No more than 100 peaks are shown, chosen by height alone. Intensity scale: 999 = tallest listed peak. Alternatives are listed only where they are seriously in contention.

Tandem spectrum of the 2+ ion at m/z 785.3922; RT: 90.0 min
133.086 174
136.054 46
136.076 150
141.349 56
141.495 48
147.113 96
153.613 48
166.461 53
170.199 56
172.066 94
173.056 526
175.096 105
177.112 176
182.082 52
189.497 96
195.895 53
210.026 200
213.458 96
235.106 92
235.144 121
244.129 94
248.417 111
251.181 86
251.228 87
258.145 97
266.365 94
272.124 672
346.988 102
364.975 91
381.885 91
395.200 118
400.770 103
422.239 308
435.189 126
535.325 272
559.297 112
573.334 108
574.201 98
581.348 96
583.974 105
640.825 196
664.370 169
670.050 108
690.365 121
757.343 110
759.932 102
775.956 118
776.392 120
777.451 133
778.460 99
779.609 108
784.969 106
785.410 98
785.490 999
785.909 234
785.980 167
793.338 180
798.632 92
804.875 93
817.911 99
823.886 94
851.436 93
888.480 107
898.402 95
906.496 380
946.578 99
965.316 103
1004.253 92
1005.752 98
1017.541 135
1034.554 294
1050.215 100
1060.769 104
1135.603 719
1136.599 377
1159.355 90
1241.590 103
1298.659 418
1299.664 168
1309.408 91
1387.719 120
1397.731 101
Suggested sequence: [+43.0058]-EVYTQEIELFQK
Probability correct: 90%
Molecular formula: C71H108N16O24; Mass error: -1.5 ppm; Explained intensity: 47%; Bond coverage: 10 of 11; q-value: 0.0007
Fragment annotation:
1135.603 y9
272.124 b2
173.056 b1
1298.659 y10
906.496 y7
1136.599 y9 iso1
422.239 y3
1034.554 y8
535.325 y4
640.825 y10-H2O++
793.338 b6
664.370 y5
1299.664 y10 iso1
136.076 Y immonium
777.451 y6
435.189 b3
690.365 y11-H2O++
776.392 precursor-H2O++
559.297 y9-H2O++
888.480 y7-H2O
1397.731 y11
778.460 y6 iso1
258.145 y2-NH3
147.113 y1
244.129 a2

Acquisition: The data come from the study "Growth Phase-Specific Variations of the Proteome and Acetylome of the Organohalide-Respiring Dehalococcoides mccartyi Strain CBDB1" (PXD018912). The sample material stems from Dehalococcoides mccartyi CBDB1. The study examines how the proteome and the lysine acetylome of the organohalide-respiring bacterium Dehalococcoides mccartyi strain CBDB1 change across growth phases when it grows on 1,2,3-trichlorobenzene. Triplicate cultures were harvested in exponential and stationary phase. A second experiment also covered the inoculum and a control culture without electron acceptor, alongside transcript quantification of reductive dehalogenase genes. Sample conditions: strain: CBDB1; material: cells; medium: carbonate-buffered synthetic medium with acetate, hydrogen and 1,2,3-trichlorobenzene. Cleavage enzyme: trypsin.